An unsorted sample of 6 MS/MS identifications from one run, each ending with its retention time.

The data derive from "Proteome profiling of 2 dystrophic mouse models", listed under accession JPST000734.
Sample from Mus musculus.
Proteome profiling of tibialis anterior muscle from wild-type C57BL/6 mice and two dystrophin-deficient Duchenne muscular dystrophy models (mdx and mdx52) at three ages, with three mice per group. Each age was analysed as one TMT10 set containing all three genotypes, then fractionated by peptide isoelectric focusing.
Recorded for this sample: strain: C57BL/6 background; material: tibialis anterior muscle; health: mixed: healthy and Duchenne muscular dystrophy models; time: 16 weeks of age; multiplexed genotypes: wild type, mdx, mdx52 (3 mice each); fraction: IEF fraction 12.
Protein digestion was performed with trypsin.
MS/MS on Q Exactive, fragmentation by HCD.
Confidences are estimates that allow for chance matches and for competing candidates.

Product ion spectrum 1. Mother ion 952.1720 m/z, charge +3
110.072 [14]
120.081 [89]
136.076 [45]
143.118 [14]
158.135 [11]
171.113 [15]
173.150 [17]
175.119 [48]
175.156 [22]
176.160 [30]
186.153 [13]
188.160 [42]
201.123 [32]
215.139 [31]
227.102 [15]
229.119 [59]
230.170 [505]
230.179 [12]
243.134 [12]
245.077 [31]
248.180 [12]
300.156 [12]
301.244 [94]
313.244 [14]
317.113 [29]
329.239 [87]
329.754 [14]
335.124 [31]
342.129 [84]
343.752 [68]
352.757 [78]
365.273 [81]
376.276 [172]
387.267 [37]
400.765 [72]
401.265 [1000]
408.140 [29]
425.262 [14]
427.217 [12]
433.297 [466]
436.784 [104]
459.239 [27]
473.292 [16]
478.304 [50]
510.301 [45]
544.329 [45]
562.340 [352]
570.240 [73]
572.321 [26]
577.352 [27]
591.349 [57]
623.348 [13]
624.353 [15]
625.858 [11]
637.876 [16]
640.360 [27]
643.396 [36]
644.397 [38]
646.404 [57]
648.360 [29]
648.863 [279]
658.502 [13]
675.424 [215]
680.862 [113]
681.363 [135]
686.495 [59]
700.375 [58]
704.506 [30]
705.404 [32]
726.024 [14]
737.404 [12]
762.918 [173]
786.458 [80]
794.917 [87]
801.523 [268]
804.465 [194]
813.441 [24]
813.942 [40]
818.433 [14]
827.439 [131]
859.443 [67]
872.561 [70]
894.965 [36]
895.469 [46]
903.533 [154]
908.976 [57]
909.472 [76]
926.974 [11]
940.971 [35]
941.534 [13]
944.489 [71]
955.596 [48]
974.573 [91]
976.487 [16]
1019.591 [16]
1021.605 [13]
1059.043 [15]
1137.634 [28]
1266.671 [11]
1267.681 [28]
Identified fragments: 376.28 y1, 433.30 y2, 562.34 y3, 675.42 y4, 804.47 y5, 903.53 y6, 974.57 y7, 1137.63 y8, 1266.67 y9, 329.24 b1, 686.50 b2, 343.75 b2++, 801.52 b3, 401.27 b3++, 872.56 b4, 436.78 b4++, 1019.59 b5, 510.30 b5++, 623.35 b7++, 680.86 b8++, 737.40 b9++, 794.92 b10++, 859.44 b11++, 940.97 b12++, 976.49 b13++, 544.33 y3-H2O, 786.46 y5-H2O, 955.60 b5-CH4SO, 301.24 a1, 658.50 a2, 143.12 int. AV-CO, 171.11 int. AV, 201.12 int. DI-CO, 215.14 int. EI-CO, 227.10 int. PE, 229.12 int. DI, 243.13 int. EI, 245.08 int. ED, 300.16 int. AVE, 342.13 int. PED, 408.14 int. DEY, 473.29 int. K[TMT6plex]N[Deamidated], 570.24 int. PEDID, 136.08 immonium Y, 230.17 cleaved tag, 681.36 b8++ M+1
Best hit: [TMT6plex]-VK[TMT6plex]N[Deamidated]AM[Oxidation]PEDIDEYAVEIEGK[TMT6plex] (99%)
Eluted at 51.5 min

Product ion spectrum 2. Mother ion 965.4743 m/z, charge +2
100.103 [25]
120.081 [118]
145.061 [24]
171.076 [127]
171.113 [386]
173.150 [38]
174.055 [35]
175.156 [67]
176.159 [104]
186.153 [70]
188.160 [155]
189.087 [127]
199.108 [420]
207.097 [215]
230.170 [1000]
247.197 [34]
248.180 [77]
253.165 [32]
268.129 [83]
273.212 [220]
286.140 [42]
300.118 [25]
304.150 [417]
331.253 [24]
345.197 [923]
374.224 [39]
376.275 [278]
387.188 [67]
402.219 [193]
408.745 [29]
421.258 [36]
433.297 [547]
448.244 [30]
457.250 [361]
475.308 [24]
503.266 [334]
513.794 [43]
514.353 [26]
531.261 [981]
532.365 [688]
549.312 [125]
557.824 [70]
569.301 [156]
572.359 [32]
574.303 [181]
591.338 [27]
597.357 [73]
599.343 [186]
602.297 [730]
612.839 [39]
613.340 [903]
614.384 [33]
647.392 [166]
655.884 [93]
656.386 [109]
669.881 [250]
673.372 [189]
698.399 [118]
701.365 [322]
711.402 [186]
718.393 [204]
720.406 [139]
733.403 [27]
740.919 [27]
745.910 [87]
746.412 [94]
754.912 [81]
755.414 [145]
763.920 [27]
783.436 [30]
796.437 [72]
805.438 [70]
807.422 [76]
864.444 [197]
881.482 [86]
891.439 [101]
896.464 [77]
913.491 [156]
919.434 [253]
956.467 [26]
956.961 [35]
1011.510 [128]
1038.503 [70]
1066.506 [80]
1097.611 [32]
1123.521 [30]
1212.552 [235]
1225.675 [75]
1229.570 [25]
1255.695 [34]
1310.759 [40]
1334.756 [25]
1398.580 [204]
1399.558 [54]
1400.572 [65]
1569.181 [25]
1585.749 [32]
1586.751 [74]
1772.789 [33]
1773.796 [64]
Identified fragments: 376.28 y1, 433.30 y2, 532.37 y3, 647.39 y4, 807.42 y5, 864.44 y6, 1011.51 y7, 1229.57 y8, 1585.75 y12, 345.20 b1, 402.22 b2, 531.26 b3, 602.30 b4, 701.37 b5, 919.43 b6, 1066.51 b7, 1123.52 b8, 1398.58 b10, 514.35 y3-H2O, 1212.55 y8-NH3, 374.22 a2, 503.27 a3, 574.30 a4, 673.37 a5, 891.44 a6, 1038.50 a7, 956.47 prec-H2O++, 956.96 prec-NH3++, 171.11 int. AV, 120.08 immonium F, 230.17 cleaved tag
Best hit: [TMT6plex]-DGEAVW[Dioxidation]FGC[Carbamidomethyl]DVGK[TMT6plex] (90%)
Eluted at 49.8 min

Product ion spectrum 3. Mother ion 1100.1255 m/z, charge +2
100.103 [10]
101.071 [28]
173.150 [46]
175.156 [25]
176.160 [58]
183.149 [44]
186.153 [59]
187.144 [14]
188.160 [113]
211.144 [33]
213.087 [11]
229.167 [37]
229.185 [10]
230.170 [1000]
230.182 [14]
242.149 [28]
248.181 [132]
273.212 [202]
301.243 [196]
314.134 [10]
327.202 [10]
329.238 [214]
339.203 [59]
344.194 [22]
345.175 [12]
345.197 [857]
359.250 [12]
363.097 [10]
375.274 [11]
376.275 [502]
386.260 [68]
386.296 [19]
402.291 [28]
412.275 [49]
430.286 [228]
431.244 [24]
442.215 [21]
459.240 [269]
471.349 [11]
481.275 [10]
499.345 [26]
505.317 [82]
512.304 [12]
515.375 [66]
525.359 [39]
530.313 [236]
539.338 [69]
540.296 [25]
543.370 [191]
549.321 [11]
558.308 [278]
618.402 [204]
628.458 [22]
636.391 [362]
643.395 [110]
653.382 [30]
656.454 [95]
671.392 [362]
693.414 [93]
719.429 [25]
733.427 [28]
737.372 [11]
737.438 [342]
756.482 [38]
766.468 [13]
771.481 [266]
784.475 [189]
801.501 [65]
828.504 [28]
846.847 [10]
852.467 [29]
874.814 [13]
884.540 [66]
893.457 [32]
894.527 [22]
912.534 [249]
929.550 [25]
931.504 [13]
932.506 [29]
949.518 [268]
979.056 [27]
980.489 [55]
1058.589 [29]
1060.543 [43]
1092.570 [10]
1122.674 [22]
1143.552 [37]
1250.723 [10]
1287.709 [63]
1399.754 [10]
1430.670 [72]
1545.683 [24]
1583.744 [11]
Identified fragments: 376.28 y1, 539.34 y2, 636.39 y3, 737.44 y4, 852.47 y5, 949.52 y6, 1287.71 y9, 345.20 b1, 459.24 b2, 558.31 b3, 671.39 b4, 784.48 b5, 912.53 b6, 1122.67 b8, 1250.72 b9, 359.25 y1-NH3, 719.43 y4-H2O, 931.50 y6-H2O, 1060.54 y7-NH3, 442.22 b2-NH3, 540.30 b3-H2O, 653.38 b4-H2O, 766.47 b5-H2O, 894.53 b6-H2O, 431.24 a2, 530.31 a3, 643.40 a4, 756.48 a5, 884.54 a6, 183.15 int. PL-CO, 211.14 int. PL, 213.09 int. PD, 242.15 int. LQ, 314.13 int. PDT, 327.20 int. NVI, 339.20 int. LQP, 101.07 immonium Q, 230.17 cleaved tag
Best hit: [TMT6plex]-N[Deamidated]NVILQPLQPDTPYK[TMT6plex] (98%)
Eluted at 53.9 min

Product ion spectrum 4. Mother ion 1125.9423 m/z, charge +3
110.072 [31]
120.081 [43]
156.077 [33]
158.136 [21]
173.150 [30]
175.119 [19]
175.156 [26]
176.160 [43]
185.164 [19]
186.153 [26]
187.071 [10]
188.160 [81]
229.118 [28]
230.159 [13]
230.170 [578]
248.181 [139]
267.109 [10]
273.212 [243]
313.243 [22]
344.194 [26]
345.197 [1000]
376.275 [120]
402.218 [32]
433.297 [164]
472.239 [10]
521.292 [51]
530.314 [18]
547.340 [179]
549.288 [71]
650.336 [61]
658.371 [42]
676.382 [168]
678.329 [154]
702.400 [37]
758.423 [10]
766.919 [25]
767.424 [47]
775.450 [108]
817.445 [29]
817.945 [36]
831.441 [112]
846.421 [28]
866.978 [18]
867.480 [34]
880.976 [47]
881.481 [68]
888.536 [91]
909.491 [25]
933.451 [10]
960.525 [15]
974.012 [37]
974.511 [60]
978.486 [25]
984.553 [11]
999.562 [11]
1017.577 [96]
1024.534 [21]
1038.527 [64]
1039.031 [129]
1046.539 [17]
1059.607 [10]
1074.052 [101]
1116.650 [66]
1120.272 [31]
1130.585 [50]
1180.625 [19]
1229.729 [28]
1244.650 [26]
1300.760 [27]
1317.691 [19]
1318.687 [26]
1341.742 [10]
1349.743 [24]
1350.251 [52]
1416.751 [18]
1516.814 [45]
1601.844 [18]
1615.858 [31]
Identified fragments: 376.28 y1, 433.30 y2, 547.34 y3, 676.38 y4, 775.45 y5, 888.54 y6, 1017.58 y7, 1116.65 y8, 1229.73 y9, 1300.76 y10, 1349.74 y21++, 345.20 b1, 402.22 b2, 549.29 b3, 678.33 b4, 846.42 b6, 933.45 b7, 1046.54 b8, 702.40 b9++, 766.92 b10++, 831.44 b11++, 880.98 b12++, 909.49 b13++, 974.01 b14++, 1038.53 b15++, 1074.05 b16++, 1130.59 b17++, 1244.65 b19++, 530.31 y3-NH3, 658.37 y4-H2O, 758.42 y5-NH3, 999.56 y7-H2O, 521.29 a3, 650.34 a4, 1120.27 prec-NH3+++, 187.07 int. GE, 229.12 int. EV, 120.08 immonium F, 230.17 cleaved tag, 767.42 b10++ M+1, 881.48 b12++ M+1, 974.51 b14++ M+1, 1039.03 b15++ M+1, 1350.25 y21++ M+1
Best hit: [TMT6plex]-N[Deamidated]GFEPASLK[TMT6plex]EEVGEEAIVELVENGK[TMT6plex] (99%)
Eluted at 59.8 min

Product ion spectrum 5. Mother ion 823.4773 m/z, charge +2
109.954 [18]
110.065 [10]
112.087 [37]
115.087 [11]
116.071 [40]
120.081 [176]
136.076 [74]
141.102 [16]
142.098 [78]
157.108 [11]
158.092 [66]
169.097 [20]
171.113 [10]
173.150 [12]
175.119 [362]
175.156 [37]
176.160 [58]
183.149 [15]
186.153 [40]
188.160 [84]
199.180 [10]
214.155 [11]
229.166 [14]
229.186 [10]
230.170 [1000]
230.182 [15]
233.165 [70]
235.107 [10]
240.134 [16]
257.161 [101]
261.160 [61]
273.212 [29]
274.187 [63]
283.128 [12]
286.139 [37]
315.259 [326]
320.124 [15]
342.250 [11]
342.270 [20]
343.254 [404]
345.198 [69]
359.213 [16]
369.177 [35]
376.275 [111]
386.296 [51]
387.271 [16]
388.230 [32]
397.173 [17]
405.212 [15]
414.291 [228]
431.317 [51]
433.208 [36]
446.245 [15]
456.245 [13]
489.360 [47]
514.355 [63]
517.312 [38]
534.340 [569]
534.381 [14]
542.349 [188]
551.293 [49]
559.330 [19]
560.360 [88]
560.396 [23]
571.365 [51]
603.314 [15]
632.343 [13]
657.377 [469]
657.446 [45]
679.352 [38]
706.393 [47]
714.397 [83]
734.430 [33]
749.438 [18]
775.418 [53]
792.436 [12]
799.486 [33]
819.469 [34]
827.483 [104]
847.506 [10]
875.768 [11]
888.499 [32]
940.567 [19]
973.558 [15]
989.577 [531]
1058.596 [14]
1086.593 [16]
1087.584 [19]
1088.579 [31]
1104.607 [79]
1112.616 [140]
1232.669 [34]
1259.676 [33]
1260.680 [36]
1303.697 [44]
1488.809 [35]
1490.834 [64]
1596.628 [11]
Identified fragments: 175.12 y1, 274.19 y2, 387.27 y3, 534.34 y4, 706.39 y6, 819.47 y7, 989.58 y9, 1104.61 y10, 1232.67 y11, 1303.70 y12, 343.25 b1, 414.29 b2, 542.35 b3, 657.38 b4, 714.40 b5, 827.48 b6, 940.57 b7, 1112.62 b9, 1259.68 b10, 157.11 y1-H2O, 158.09 y1-NH3, 257.16 y2-NH3, 517.31 y4-NH3, 632.34 y5-NH3, 1086.59 y10-H2O, 1087.58 y10-NH3, 315.26 a1, 386.30 a2, 514.36 a3, 799.49 a6, 171.11 int. GI, 233.17 int. FI-CO, 261.16 int. FI, 286.14 int. N[Deamidated]GI, 320.12 int. GDF, 433.21 int. LGDF, 112.09 immonium R-NH3, 120.08 immonium F, 230.17 cleaved tag, 1260.68 b10 M+1
Best hit: [TMT6plex]-IAQN[Deamidated]GILGDFIVR (99%)
Eluted at 59.0 min

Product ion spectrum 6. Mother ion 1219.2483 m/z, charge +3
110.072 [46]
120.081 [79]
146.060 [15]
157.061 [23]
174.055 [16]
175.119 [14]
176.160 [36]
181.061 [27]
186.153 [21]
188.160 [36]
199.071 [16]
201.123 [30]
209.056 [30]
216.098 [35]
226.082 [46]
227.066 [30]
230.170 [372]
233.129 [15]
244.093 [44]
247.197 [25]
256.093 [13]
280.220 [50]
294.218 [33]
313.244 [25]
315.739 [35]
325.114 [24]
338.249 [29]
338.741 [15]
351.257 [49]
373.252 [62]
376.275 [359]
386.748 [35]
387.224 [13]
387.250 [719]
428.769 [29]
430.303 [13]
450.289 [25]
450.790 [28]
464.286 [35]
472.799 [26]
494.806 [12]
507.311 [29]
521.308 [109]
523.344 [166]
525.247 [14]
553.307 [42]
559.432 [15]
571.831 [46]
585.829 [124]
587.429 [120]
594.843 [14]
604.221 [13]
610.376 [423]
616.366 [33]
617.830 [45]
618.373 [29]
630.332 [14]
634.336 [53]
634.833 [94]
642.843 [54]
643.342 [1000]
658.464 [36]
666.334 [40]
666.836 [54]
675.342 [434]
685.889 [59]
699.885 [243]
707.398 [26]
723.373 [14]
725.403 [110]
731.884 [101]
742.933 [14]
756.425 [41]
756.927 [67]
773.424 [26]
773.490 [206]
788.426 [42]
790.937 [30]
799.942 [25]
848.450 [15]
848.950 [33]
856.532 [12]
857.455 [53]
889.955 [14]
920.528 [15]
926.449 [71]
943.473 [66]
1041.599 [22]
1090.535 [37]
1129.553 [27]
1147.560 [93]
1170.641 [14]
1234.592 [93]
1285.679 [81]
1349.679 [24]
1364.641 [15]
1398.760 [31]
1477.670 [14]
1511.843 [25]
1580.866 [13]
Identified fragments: 376.28 y1, 523.34 y2, 610.38 y3, 725.40 y4, 943.47 y5, 1090.54 y6, 1147.56 y7, 1234.59 y8, 1477.67 y10, 587.43 b1, 294.22 b1++, 658.46 b2, 773.49 b3, 387.25 b3++, 920.53 b4, 553.31 b6++, 617.83 b7++, 1349.68 b8, 675.34 b8++, 731.88 b9++, 788.43 b10++, 707.40 y4-H2O, 926.45 y5-NH3, 1129.55 y7-H2O, 856.53 b4-CH4SO, 1285.68 b8-CH4SO, 666.33 b8-H2O++, 1398.76 b9-CH4SO, 723.37 b9-NH3++, 1511.84 b10-CH4SO, 559.43 a1, 201.12 int. LS, 216.10 int. TN, 226.08 int. NE-H2O, 244.09 int. NE, 120.08 immonium F, 230.17 cleaved tag, 666.84 b8-H2O++ M+1
Best hit: [TMT6plex]-K[TMT6plex]ADM[Oxidation]ANEDLLSDGTNENESGFW[Dioxidation]DSFK[TMT6plex] (90%)
Eluted at 51.7 min